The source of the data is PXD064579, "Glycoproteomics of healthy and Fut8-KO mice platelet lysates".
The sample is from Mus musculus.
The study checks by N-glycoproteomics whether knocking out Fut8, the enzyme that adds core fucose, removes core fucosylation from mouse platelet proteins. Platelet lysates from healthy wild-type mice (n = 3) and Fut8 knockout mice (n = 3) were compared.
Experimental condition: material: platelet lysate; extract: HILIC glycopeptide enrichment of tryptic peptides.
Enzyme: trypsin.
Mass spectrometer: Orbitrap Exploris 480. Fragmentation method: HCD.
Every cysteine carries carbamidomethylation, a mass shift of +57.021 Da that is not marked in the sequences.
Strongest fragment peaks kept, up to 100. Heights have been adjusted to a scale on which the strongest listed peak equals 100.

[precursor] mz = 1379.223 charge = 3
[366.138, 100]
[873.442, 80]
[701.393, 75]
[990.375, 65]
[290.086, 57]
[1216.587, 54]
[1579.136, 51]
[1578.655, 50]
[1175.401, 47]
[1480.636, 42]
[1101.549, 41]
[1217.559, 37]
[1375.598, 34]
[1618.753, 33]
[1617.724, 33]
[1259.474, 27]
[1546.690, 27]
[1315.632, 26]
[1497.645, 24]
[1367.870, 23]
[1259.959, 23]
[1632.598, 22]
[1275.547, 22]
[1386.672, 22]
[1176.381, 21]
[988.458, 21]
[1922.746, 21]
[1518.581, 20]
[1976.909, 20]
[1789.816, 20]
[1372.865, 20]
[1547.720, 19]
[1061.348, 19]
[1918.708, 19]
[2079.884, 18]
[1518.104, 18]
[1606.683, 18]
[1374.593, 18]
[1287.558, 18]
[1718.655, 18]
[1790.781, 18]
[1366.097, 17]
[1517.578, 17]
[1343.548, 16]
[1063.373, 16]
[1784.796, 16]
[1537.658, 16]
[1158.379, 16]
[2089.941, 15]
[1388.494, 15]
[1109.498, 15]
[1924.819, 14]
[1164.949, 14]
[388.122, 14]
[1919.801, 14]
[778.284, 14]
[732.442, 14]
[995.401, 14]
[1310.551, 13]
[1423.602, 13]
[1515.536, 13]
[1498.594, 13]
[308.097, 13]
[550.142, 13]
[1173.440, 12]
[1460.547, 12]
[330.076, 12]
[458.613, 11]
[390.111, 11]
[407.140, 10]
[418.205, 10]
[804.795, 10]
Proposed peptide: CDNCPYNHNPDQADTDKNGEGDACAVDIDGDGILNER at M+1
Confidence: 75%
Not ruled out: CDNCPYNHN[Deamidated]PDQADTDKNGEGDACAVDIDGDGILNER, probability 5%
The extra dalton could be deamidation or an isotope peak.
Protein's organism: Mus musculus
Measured neutral mass: 4134.647 Da (M+1 peak)
Marked peaks, taking the likeliest candidate:
b3 390.111
y3 418.205
b4 550.142
y6 701.393
y8 873.442
y9 988.458
b8 1061.348
y10 1101.549
y21^2 1109.498
b9-17 1158.379
b20-17^2 1164.949
b20^2 1173.440
b9 1175.401
y11 1216.587
y23^2 1217.559
b22^2 1259.474
y25^2 1310.551
y12 1315.632
y26-17^2 1366.097
parent-18^3 1372.865
y26^2 1374.593
y13 1386.672
y27-17^2 1423.602
y28^2 1480.636
b12 1515.536
b27^2 1517.578
y29^2 1537.658
y14 1546.690
y15 1617.724
y33-17^2 1784.796
y17 1789.816
y20 2089.941